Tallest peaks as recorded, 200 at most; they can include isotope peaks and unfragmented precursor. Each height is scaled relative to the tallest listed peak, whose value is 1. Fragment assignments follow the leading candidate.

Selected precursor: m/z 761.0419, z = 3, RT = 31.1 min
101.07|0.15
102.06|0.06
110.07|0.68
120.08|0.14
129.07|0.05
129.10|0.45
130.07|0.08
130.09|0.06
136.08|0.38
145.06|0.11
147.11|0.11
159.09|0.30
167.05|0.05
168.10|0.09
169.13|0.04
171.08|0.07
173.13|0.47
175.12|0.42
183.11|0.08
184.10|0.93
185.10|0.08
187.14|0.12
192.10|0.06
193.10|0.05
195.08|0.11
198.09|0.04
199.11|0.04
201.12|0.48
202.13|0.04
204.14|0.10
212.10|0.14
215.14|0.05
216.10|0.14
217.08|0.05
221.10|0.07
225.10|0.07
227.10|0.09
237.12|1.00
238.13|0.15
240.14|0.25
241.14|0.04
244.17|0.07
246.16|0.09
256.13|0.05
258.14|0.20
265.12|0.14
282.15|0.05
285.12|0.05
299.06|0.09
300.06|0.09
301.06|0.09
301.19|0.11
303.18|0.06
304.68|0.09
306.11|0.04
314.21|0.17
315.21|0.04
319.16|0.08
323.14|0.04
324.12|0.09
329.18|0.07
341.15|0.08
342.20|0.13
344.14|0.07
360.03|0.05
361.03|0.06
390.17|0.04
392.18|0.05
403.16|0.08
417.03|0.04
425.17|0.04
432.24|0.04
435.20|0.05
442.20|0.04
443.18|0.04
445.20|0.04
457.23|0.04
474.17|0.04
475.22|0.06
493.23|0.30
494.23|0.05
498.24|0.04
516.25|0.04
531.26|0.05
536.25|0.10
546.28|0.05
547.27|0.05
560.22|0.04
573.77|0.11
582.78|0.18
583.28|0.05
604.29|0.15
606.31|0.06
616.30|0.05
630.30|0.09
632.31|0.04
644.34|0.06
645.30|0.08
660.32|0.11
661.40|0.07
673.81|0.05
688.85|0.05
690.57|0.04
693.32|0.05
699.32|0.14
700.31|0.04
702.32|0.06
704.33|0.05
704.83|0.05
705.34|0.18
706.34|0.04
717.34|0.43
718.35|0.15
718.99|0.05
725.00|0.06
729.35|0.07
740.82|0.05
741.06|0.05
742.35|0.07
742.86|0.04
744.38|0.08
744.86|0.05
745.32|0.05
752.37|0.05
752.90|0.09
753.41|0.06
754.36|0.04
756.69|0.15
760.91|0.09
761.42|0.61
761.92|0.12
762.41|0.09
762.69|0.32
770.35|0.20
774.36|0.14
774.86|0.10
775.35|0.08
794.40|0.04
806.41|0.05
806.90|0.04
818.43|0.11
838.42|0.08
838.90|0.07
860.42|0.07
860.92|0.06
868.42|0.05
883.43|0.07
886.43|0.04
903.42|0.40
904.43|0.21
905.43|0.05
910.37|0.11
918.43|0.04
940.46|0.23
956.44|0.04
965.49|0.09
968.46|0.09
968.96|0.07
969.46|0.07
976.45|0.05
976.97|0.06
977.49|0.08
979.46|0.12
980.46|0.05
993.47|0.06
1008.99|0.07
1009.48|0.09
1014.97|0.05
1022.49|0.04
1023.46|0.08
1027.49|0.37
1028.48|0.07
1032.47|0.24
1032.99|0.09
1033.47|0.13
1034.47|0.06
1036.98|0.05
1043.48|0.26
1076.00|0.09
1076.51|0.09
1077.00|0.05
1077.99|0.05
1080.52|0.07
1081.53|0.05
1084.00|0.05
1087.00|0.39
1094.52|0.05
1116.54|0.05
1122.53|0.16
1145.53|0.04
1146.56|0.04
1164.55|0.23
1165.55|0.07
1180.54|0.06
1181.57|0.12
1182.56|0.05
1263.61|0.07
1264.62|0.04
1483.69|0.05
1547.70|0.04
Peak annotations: immonium E (102.06); immonium Y (136.08); immonium W (159.09); y1 (175.12); a2 (237.12); a2 M+1 (238.13); y2 (246.16); internal PGT (256.13); b2 (265.12); internal M[+15.9949]IE (390.17); internal PGTM[+15.9949] (403.16); y3 (432.24); b3-H2O (475.22); b3 (493.23); b3 M+1 (494.23); internal PGTM[+15.9949]I (516.25); y4 (546.28); b4 (606.31); y5 (660.32); y6 (717.34); y6 M+1 (718.35); y13-CH4SO^2 (742.35); y13-CH4SO^2 M+1 (742.86); y13^2 (774.36); y13^2 M+1 (774.86); b14^2 (868.42); y15-NH3^2 (886.43); y7 (903.42); y7 M+1 (904.43); y7 M+2 (905.43); y16^2 (1008.99); b16-H2O^2 (1009.48); y8 (1032.47); y8 M+1 (1033.47); y8 M+2 (1034.47); y13 (1547.70)
Peptide call: TYK[+100.0160]LKPGTM[+15.9949]IEWGNNWAR
Posterior probability: 98%
Modified residues: succinylation on K3 and oxidation on M9 | Formula: C103H153N27O30S | Theoretical neutral mass: 2280.0997 Da | Mass error: +1.8 ppm | Explained intensity: 26% | Backbone bonds with an ion: 12 of 17 | From protein: Protein NipSnap homolog 1 (Nipsnap1, O55125) | Residues: 189-206 | Organism: Mus musculus | Neutral mass: 2280.104 Da

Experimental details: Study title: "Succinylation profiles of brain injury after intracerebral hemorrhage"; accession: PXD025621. Sample: Mus musculus. Conditions of this sample: strain: C57BL/6; material: brain tissue; treatment: sham (saline injection); time: 3 days after surgery; extract: succinyllysine-enriched peptides. The digest was prepared with trypsin. The measurements used Q Exactive HF as the mass spectrometer and HCD for fragmentation.